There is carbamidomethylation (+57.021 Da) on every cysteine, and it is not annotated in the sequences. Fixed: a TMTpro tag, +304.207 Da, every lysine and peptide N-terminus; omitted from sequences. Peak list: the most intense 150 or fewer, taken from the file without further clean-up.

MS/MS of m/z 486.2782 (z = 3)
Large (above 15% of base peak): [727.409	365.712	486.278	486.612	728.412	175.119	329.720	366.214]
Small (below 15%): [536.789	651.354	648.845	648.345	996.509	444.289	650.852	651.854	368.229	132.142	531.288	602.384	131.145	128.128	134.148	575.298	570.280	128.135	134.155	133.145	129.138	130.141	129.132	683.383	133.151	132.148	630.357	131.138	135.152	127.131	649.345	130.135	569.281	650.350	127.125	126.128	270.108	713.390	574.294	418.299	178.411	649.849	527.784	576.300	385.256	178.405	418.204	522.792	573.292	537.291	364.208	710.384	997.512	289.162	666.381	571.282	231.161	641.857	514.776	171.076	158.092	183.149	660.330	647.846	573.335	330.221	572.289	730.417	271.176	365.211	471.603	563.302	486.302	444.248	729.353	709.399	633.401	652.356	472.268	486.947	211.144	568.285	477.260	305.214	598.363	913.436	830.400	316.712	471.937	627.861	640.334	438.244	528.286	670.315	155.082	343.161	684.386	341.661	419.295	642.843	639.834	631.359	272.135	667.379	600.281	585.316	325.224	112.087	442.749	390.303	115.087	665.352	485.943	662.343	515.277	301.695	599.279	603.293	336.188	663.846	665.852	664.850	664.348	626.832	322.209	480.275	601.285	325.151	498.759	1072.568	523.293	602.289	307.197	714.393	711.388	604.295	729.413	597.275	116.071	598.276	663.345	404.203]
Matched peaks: y1 +R at 175.12, y3 +PL at 385.26, y5 +ST at 573.34, y6 +G at 630.36, y7 +P at 727.41, y7²⁺ at 364.21, y10 +PGD at 996.51, y10²⁺ at 498.76, b1²⁺ +R at 231.16, b4 +PGD at 730.42, b4²⁺ at 365.71, b6²⁺ +PG at 442.75, b8 +ST at 1072.57, b8²⁺ at 536.79, b9²⁺ +P at 585.32, b10²⁺ +L at 641.86, y1-NH3 at 158.09, y2-NH3 at 271.18, y3-NH3 at 368.23, y7-H2O at 709.40, y7-NH3 at 710.38, b3-NH3 at 598.36, b4-NH3 at 713.39, b7-H2O²⁺ at 477.26, b8-H2O²⁺ at 527.78, precursor-H2O³⁺ at 480.28, precursor³⁺ at 486.28, internal PG at 155.08, internal PL-CO at 183.15, internal PL at 211.14, internal PGD at 270.11, internal PGST at 343.16, R-NH3 immonium at 112.09, cleaved tag at 305.21, reporter ion at 126.13, reporter ion at 127.13, reporter ion at 127.13, reporter ion at 128.13, reporter ion at 128.14, reporter ion at 129.13, reporter ion at 129.14, reporter ion at 130.14, reporter ion at 130.14, reporter ion at 131.14, reporter ion at 131.15, reporter ion at 132.14, reporter ion at 132.15, reporter ion at 133.15, reporter ion at 133.15, reporter ion at 134.15, reporter ion at 134.16, reporter ion at 135.15, b4²⁺ M+1 at 366.21, precursor³⁺ M+1 at 486.61, precursor³⁺ M+2 at 486.95, b8-H2O²⁺ M+1 at 528.29, b8²⁺ M+1 at 537.29, y6 M+1 at 631.36, y7-NH3 M+1 at 711.39, b4-NH3 M+1 at 714.39, y7 M+1 at 728.41, y7 M+2 at 729.41, y10 M+1 at 997.51
Sequences that fit:
  RPGDPGSTPLR [0.99]
Molecular formula: C56[13C]7H106N18[15N]2O19
Monoisotopic mass: 1455.8119 Da
Share of listed intensity explained: 66%
Protein: Nck-associated protein 5-like (NCKAP5L, Q9HCH0)
Position in protein: 652-662
Species: Homo sapiens
Measured neutral mass: 1455.813 Da

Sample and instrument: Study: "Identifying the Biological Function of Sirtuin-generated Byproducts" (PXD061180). The origin of the sample is Homo sapiens. Experimental condition: strain: HCT116; material: cell lysate; extract: soluble fraction after 48-58 °C heat gradient; multiplexed treatments: water control, O-acetyl-ADP-ribose, ADP-ribose, nicotinamide, NAD, AMP (1 mM each). Proteins were proteolysed with trypsin. Instrument and fragmentation method: Orbitrap Fusion Lumos, HCD.